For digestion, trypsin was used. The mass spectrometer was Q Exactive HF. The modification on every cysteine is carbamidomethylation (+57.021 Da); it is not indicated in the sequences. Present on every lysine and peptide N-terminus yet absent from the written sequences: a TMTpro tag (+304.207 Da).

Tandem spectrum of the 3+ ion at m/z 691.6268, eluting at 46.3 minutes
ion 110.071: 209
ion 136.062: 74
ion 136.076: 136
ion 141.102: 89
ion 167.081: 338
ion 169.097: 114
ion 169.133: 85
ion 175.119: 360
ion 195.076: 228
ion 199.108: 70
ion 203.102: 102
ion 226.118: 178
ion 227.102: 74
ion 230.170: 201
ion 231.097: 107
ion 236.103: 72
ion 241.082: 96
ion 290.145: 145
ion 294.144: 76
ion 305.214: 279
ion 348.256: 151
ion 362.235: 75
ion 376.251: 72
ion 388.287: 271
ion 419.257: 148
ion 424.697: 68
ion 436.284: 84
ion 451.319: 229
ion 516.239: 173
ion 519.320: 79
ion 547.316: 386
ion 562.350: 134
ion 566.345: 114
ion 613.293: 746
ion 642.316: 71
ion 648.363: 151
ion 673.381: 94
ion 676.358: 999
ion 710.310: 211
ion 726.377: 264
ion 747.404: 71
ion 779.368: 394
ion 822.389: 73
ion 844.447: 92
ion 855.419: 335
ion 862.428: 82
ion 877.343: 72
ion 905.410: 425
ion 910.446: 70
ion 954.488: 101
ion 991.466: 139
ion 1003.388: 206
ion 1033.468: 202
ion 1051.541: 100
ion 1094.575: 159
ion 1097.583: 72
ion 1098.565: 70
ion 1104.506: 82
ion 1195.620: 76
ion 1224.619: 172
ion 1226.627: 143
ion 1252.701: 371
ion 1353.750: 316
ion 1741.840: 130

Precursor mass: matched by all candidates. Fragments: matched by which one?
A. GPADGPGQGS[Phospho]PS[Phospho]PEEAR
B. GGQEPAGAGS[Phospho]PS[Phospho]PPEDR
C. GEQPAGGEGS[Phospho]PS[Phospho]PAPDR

Which one? B, GGQEPAGAGS[Phospho]PS[Phospho]PPEDR. Matched b and y fragment ions: 2 for A, 10 for B and 4 for C.

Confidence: confident
What each peak is: y1 175.119, int. PAG 226.118, y2 290.145, intact tag 305.214, b1 362.235, b2 419.257, y4 516.239, a3 519.320, b3 547.316, y5 613.293, a4 648.363, b4 676.358, y7-H3PO4 779.368, b6 844.447, y7 877.343, b8-H2O 954.488, y9-H3PO4 1003.388